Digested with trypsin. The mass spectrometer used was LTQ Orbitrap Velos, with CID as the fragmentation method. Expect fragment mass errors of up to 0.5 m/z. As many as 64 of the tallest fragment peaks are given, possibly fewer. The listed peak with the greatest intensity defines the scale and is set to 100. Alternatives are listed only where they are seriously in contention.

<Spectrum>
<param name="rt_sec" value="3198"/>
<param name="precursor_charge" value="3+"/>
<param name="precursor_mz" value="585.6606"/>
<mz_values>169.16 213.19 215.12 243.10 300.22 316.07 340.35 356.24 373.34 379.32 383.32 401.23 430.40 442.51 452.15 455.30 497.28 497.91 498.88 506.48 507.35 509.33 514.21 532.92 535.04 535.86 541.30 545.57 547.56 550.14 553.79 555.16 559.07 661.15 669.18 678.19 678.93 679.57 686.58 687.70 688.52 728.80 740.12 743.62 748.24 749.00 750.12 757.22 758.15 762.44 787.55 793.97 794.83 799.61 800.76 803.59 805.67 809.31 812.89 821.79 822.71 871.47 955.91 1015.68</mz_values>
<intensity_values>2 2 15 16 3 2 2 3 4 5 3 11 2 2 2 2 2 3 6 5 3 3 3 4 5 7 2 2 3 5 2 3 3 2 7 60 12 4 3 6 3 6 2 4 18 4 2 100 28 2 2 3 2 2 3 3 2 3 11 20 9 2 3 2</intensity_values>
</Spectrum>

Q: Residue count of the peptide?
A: The peptide has 16 residues.

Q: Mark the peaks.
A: 430.40 y4, 1015.68 y9, 678.19 y12++, 757.22 y14++, 821.79 y15++, 243.10 b2, 401.23 b4, 215.12 a2, 748.24 y14-H2O++ or y14-NH3++, 812.89 y15-H2O++ or y15-NH3++

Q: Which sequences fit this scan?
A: IEGTPLETVQEKLAAR
Conf.: secure